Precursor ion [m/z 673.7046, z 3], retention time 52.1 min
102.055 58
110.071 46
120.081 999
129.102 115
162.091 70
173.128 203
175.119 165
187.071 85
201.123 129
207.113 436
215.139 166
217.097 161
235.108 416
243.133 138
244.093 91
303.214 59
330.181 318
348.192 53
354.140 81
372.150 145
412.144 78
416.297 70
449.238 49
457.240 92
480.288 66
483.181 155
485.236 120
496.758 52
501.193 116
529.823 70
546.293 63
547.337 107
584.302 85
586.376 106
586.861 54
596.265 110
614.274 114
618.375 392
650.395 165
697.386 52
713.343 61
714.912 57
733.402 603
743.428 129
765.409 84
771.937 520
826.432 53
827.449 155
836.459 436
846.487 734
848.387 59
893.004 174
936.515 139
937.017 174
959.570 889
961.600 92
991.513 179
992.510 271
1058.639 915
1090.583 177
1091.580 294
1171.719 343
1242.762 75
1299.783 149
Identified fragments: Imm-E 102.06; Imm-F 120.08; SL-CO internal 173.13; y1 175.12; EG internal 187.07; SL internal 201.12; a2 207.11; LE-CO internal 215.14; b2-H2O 217.10; b2 235.11; LE internal 243.13; EGG internal 244.09; y2 303.21; b3-H2O 330.18; b3 348.19; y3 416.30; y8²⁺ 480.29; y9²⁺ 529.82; y4 547.34; y5 618.38; y12²⁺ 650.40; y13²⁺ 714.91; y6 733.40; y14²⁺ 743.43; y15²⁺ 771.94; y16-H2O²⁺ 827.45; y16²⁺ 836.46; y7 846.49; y17²⁺ 893.00; y18²⁺ 936.52; y18²⁺+i 937.02; y8 959.57; y9 1058.64; y10 1171.72; y11 1242.76; y12 1299.78
Hits:
  FSLEGGEGAIVLLDAMIKR, 99%
Modifications: none; Calculated monoisotopic mass: 2018.0870 Da; Mass error: +2.4 ppm; Intensity explained: 77%; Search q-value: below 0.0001; Protein: oxoglutarate dehydrogenase (succinyl-transferring) (Amuc_1693, B2UM67); Location: 210-228; Precursor neutral mass: 2018.092 Da; Order not fixed by the main ion series: none

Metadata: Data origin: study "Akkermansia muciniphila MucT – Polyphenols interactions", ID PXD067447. Species sampled: Akkermansia muciniphila ATCC BAA-835. The sample: strain: MucT (ATCC BAA-835); material: cells; medium: basal medium; treatment: vehicle control; time: 21 h. For digestion, trypsin was used. Which instrument and fragmentation? Orbitrap Exploris 480 and HCD.